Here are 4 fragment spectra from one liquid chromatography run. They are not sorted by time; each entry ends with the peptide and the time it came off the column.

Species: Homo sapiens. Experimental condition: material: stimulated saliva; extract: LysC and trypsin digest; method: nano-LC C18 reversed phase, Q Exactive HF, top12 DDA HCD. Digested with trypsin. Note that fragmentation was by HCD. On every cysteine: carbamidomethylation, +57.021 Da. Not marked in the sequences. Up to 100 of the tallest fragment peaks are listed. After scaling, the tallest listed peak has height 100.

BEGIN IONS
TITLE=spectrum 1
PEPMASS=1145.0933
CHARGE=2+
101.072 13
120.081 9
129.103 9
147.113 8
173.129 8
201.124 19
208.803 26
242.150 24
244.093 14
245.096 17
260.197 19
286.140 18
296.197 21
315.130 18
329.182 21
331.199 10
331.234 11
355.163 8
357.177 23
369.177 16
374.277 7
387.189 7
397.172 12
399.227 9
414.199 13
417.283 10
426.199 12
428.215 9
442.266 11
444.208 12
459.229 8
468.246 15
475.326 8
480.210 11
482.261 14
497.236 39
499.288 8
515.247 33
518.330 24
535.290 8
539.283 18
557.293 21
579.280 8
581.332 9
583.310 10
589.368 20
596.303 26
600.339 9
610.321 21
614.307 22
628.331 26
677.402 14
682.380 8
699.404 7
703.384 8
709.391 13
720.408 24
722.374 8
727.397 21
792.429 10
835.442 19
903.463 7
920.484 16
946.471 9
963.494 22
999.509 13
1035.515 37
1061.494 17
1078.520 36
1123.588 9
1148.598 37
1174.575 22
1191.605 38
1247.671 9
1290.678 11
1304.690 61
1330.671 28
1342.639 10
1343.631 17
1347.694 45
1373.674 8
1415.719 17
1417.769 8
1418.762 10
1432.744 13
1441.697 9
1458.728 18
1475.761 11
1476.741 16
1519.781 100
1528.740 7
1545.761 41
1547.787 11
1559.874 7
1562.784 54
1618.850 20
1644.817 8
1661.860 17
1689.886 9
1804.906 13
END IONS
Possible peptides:
1) LSLQDAVSQGVIDQDMATR(cit)LK | confident, 99%
Marked peaks: {"101.07": "immonium Q", "129.10": "y1-H2O", "147.11": "y1", "173.13": "a2", "201.12": "b2", "242.15": "int. LQ", "244.09": "int. QD", "260.20": "y2", "286.14": "int. DAV", "296.20": "b3-H2O", "315.13": "int. QDA", "329.18": "int. SLQ", "357.18": "int. LQD", "414.20": "int. QDAV", "417.28": "y3", "428.22": "int. LQDA", "442.27": "b4", "444.21": "int. SLQD", "518.33": "y4", "539.28": "b5-H2O", "557.29": "b5", "589.37": "y5", "596.30": "y10^2", "600.34": "a6", "610.32": "b6-H2O", "628.33": "b6", "699.40": "a7", "703.38": "y6-NH3", "709.39": "b7-H2O", "720.41": "y6", "727.40": "b7", "835.44": "y7", "946.47": "y8-NH3", "963.49": "y8", "999.51": "b10", "1061.49": "y9-NH3", "1078.52": "y9", "1174.58": "y10-NH3", "1191.61": "y10", "1290.68": "y11", "1330.67": "y12-NH3", "1347.69": "y12", "1458.73": "y13-NH3", "1475.76": "y13", "1545.76": "y14-NH3", "1562.78": "y14", "1644.82": "y15-NH3", "1661.86": "y15"}
RT: 134.4 min

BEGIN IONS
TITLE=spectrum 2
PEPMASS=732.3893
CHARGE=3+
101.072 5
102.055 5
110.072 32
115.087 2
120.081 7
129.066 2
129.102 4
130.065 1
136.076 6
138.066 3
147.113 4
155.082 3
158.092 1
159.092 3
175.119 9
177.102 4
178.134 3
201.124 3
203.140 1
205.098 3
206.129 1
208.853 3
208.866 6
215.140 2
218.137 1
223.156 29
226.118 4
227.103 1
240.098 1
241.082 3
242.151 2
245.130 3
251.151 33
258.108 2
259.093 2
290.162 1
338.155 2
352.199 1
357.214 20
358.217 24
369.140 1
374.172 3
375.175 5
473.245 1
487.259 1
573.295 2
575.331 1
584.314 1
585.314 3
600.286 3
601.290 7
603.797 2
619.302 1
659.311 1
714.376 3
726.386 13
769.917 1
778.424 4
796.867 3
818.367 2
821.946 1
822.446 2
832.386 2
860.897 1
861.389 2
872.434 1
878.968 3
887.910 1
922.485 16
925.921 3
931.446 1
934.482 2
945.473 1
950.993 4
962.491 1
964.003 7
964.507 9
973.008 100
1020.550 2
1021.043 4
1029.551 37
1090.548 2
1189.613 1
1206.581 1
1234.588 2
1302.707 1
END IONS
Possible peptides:
1) HLTSNSPRLVQNCLWTLR | confident, 99%
Marked peaks: {"101.07": "immonium Q", "110.07": "immonium H", "158.09": "y1-NH3", "159.09": "immonium W", "175.12": "y1", "215.14": "int. LT", "223.16": "a2", "251.15": "b2", "352.20": "b3", "575.33": "y4", "726.39": "p-H2O^3", "769.92": "y12-NH3^2", "778.42": "y12^2", "821.95": "y13^2", "822.45": "y13^2 13C", "878.97": "y14^2", "922.49": "y15^2", "962.49": "y7", "964.00": "y16-H2O^2", "964.51": "y16-H2O^2 13C", "973.01": "y16^2", "1020.55": "y17-H2O^2", "1021.04": "y17-NH3^2", "1029.55": "y17^2", "1090.55": "y8", "1189.61": "y9", "1302.71": "y10"}
RT: 109.8 min

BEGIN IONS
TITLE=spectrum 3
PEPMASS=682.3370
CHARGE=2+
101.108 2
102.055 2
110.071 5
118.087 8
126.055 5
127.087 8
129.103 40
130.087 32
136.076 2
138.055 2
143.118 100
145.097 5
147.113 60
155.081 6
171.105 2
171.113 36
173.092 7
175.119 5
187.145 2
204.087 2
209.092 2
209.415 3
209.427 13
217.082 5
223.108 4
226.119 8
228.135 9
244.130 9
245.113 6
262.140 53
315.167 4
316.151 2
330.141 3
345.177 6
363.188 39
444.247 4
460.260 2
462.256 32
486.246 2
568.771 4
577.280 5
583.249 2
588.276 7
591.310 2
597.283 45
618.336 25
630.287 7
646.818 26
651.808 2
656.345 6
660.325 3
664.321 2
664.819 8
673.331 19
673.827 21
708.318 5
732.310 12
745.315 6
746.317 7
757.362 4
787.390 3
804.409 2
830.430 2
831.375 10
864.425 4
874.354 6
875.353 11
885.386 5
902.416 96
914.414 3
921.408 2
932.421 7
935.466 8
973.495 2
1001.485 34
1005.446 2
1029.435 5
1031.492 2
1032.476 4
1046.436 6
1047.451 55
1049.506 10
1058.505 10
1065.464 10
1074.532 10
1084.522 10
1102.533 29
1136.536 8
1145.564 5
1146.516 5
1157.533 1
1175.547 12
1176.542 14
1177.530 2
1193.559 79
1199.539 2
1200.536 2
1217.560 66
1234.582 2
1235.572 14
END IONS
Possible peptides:
1) AVGSNARMDVTDK | confident, 99%
Marked peaks: {"101.11": "immonium K", "129.10": "y1-H2O", "130.09": "y1-NH3", "143.12": "a2", "147.11": "y1", "171.11": "b2", "217.08": "int. TD", "228.14": "b3", "244.13": "y2-H2O", "245.11": "y2-NH3", "262.14": "y2", "315.17": "b4", "316.15": "int. DVT", "330.14": "int. GSNA", "345.18": "y3-H2O", "363.19": "y3", "444.25": "y4-H2O", "462.26": "y4", "568.77": "y10^2", "577.28": "y5", "588.28": "y11-H2O^2", "597.28": "y11^2", "646.82": "y12^2", "656.35": "b7", "673.33": "p-H2O^2", "673.83": "p-NH3^2", "708.32": "y6", "787.39": "b8", "864.43": "y7", "885.39": "b9-NH3", "902.42": "b9", "935.47": "y8", "973.50": "a10", "1001.49": "b10", "1031.49": "y9-H2O", "1032.48": "y9-NH3", "1049.51": "y9", "1074.53": "a11", "1084.52": "b11-H2O", "1102.53": "b11", "1136.54": "y10", "1175.55": "y11-H2O", "1176.54": "y11-NH3", "1193.56": "y11", "1199.54": "b12-H2O", "1200.54": "b12-NH3", "1217.56": "b12"}
RT: 40.4 min

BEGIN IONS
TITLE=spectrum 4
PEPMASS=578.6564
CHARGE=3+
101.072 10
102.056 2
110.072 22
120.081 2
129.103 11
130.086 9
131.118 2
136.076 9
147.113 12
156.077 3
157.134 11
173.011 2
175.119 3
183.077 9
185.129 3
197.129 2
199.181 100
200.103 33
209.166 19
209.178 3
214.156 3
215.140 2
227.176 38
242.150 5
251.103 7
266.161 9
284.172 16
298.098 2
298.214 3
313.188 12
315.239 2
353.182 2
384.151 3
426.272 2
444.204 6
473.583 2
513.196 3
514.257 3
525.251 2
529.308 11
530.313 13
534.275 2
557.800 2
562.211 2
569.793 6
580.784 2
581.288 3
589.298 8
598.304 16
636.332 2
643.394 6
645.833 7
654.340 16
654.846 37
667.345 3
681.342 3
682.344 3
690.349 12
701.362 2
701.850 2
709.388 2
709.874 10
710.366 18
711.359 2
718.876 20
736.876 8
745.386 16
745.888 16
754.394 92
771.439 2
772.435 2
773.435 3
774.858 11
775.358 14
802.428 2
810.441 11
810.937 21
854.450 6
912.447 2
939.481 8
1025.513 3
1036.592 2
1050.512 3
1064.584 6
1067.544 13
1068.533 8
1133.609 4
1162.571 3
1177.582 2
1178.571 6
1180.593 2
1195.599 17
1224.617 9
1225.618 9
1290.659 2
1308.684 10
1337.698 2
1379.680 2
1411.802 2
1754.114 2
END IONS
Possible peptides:
1) LLAQIQQERPLCHK | confident, 99%
Marked peaks: {"101.07": "immonium Q", "102.06": "immonium E", "110.07": "immonium H", "129.10": "y1-H2O", "130.09": "y1-NH3", "147.11": "y1", "157.13": "int. LA-CO", "185.13": "int. LA", "199.18": "a2", "200.10": "int. AQ", "209.17": "b2-H2O", "214.16": "int. QI-CO", "227.18": "b2", "242.15": "int. QI", "266.16": "y2-H2O", "284.17": "y2", "298.10": "int. CH", "298.21": "b3", "313.19": "int. LAQ", "426.27": "b4", "444.20": "y3", "534.28": "y8^2", "589.30": "y9-H2O^2", "598.30": "y9^2", "654.34": "y5", "654.85": "y10^2", "709.87": "y11-H2O^2", "710.37": "y11-NH3^2", "718.88": "y11^2", "745.39": "y12-H2O^2", "745.89": "y12-NH3^2", "754.39": "y12^2", "802.43": "y13-NH3^2", "810.44": "y6", "810.94": "y13^2", "939.48": "y7", "1050.51": "y8-NH3", "1067.54": "y8", "1177.58": "y9-H2O", "1178.57": "y9-NH3", "1195.60": "y9", "1308.68": "y10"}
RT: 71.0 min